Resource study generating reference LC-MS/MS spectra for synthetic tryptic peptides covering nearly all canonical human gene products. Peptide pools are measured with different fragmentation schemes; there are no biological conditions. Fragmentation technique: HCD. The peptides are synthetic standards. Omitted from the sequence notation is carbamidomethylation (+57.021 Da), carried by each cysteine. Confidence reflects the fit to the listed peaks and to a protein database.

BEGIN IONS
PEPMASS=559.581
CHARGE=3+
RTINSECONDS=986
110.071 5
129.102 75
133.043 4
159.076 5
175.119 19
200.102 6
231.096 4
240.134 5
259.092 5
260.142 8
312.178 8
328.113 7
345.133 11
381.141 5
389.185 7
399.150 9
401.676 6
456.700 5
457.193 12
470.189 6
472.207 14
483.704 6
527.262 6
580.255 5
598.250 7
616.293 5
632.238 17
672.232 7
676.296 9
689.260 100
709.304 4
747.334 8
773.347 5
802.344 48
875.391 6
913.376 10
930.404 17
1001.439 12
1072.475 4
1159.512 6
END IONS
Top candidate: MKEESAAQLGCCHR
Match probability: 99%
Modified residues: only the fixed ones | Calculated monoisotopic mass: 1675.7229 Da | Intensity explained: 73% | Bond coverage: 13 of 13 | Order taken from the database: none
Fragment annotation: 689.260 (y5) | 802.344 (y6) | 175.119 (y1) | 632.238 (y4) | 930.404 (y7) | 472.207 (y3) | 1001.439 (y8) | 457.193 (y7-17^2+) | 345.133 (y5^2+) | 913.376 (y7-17) | 676.296 (b6) | 747.334 (b7) | 260.142 (b2) | 312.178 (y2) | 672.232 (y5-17) | 389.185 (b3) | 875.391 (b8) | 200.102 (int(AQ)) | 401.676 (y6^2+) | 1159.512 (y10) | 259.092 (int(EE)) | 159.076 (int(SA)) | 580.255 (y10^2+) | 773.347 (y13^2+) | 110.071 (imm H) | 1072.475 (y9) | 133.043 (imm C(cam)) | 709.304 (y12^2+) | 231.096 (int(EE-28))